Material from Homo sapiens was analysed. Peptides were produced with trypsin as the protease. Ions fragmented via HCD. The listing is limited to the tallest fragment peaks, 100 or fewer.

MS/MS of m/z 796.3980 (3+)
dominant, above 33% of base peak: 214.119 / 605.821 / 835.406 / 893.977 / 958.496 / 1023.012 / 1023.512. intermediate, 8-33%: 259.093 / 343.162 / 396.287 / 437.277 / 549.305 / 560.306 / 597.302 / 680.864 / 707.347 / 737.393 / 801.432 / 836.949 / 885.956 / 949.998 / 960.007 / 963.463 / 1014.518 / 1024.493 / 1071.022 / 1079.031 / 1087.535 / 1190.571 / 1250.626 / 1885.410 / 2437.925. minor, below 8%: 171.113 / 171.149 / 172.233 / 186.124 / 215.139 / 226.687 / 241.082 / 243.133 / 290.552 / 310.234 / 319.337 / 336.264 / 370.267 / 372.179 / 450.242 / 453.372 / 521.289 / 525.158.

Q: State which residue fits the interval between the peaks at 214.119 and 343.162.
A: It works out to 129.043, which fits glutamate (E) (residue mass 129.043).

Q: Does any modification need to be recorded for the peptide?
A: Yes; carbamylation on the N-terminus.

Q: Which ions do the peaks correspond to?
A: y3 450.24, y4 521.29, y6 707.35, y7 835.41, y8 963.46, y12(2+) 680.86, y13(2+) 737.39, y14(2+) 801.43, y15(2+) 836.95, y16(2+) 893.98, y17(2+) 958.50, y18(2+) 1023.01, y19(2+) 1087.54, b2 214.12, b3 343.16, y19-NH3(2+) 1079.03, a2 186.12, internal LE-CO 215.14, internal EE-H2O 241.08, internal LE 243.13, internal EE 259.09, internal LEE 372.18, y18(2+) M+1 1023.51

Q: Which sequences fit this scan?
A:
  (+43.01)-GLEEENAQLRGALQQGEAFQR - very strong